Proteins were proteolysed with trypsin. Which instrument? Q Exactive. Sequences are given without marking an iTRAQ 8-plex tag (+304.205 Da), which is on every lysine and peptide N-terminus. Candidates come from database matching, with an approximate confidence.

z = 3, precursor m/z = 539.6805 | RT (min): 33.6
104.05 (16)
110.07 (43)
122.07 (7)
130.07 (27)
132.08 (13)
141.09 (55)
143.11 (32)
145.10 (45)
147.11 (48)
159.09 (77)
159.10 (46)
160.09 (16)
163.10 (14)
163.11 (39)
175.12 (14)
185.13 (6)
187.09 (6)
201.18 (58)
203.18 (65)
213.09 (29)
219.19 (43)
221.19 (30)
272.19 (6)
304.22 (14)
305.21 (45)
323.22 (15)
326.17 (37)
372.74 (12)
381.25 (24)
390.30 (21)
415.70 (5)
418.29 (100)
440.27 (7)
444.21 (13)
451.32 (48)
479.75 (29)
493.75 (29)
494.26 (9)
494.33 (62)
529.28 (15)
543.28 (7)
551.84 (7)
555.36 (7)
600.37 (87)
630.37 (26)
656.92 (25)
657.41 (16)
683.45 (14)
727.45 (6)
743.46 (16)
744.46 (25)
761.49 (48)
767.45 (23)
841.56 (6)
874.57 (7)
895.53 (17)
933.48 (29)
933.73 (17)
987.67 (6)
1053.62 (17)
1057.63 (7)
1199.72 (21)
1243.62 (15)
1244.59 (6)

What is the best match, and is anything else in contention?
IPDLLPGRK (prob. 0.99)

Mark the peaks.
418.29 [b1+], 600.37 [y8++], 494.33 [y6++], 451.32 [y1+], 761.49 [y4+], 305.21 [whole tag], 326.17 [internal PDL], 630.37 [b3+], 744.46 [y4-NH3+], 381.25 [y4++], 1199.72 [y8+], 390.30 [a1+], 743.46 [b4+], 372.74 [y4-NH3++], 551.84 [y7++], 874.57 [y5+], 987.67 [y6+]